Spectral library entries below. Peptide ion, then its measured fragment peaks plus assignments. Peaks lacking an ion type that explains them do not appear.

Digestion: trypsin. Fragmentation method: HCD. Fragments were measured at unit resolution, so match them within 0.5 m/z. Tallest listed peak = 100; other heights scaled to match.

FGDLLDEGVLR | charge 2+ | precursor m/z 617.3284
175.15 52 y1
288.24 26 y2
320.08 77 b3
387.19 25 y3
405.20 31 a4
433.23 55 b4
444.37 49 y4
573.63 100 y5
688.34 32 y6
801.52 61 y7
802.50 25 y7 M+1
Confidence in the match: 0.99